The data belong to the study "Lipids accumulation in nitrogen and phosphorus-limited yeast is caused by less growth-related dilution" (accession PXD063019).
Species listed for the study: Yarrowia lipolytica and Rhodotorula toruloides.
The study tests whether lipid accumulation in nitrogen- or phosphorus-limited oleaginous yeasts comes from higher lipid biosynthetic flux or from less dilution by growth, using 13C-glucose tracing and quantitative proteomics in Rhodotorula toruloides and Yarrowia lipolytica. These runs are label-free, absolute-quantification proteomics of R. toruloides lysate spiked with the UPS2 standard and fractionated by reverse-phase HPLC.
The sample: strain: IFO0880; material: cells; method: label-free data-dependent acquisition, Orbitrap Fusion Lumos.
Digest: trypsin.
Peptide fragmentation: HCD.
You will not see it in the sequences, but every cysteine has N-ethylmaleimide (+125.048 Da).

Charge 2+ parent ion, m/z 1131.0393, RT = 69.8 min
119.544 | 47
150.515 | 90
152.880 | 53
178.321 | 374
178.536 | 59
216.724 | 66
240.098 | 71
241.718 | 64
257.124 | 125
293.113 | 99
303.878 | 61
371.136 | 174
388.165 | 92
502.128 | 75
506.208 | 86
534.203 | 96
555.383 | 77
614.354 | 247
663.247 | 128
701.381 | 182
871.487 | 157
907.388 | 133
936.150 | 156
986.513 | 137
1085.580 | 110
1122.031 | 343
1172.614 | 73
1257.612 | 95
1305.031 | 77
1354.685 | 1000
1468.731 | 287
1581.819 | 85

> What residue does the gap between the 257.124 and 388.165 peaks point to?
gap=131.041; residue=methionine (M); residue mass=131.040

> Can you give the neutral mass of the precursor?
2260.064 Da, i.e. (m/z − 1.00728) × 2.

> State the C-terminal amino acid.
Lysine, symbol K.

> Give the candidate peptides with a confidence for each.
QQMYELNPGDVDGLSPEQIK
Confidence: 99%

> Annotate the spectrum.
614.354 [y5], 701.381 [y6], 871.487 [y8], 986.513 [y9], 1085.580 [y10], 1354.685 [y13], 1468.731 [y14], 1581.819 [y15], 257.124 [b2], 388.165 [b3], 907.388 [b7], 240.098 [b2-17], 371.136 [b3-17], 534.203 [b4-17], 663.247 [b5-17], 1122.031 [parent-18^2+], 293.113 [internal YE]

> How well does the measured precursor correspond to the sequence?
Referenced to the computed m/z of 1131.0414, the error is -1.8 ppm.